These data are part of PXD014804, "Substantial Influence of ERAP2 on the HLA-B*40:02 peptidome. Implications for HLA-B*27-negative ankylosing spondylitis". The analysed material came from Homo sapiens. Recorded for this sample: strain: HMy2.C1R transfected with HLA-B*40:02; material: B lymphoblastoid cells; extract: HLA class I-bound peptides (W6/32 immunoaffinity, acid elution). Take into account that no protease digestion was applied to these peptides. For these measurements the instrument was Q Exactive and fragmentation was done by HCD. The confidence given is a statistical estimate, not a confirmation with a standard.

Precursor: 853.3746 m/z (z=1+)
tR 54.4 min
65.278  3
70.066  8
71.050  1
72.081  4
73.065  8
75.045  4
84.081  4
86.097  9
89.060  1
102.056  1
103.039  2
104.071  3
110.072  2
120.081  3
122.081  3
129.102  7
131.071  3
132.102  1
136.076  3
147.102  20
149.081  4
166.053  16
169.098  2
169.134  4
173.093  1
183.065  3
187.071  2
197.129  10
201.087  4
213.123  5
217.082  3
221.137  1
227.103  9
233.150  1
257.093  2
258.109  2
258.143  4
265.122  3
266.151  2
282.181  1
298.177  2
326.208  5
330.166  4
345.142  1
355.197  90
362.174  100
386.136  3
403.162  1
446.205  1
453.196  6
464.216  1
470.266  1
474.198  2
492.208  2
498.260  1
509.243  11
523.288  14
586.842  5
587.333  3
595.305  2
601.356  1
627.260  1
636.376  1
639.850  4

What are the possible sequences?
GEASFPVM(+15.99)
P(correct): 0.99

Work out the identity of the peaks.
362.174 is y3, 166.053 is y1, 509.243 is y4, 70.066 is P immonium, 72.081 is V immonium, 265.122 is y2, 120.081 is F immonium, 258.109 is b3, 474.198 is b5-H2O, 492.208 is b5, 298.177 is y3-CH4SO, 187.071 is b2, 464.216 is a5, 345.142 is b4, 102.056 is E immonium

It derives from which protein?
TRPM8 channel-associated factor 1 (TCAF1, Q9Y4C2), residues 33 to 40.

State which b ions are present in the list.
b2, b3, b4 and b5.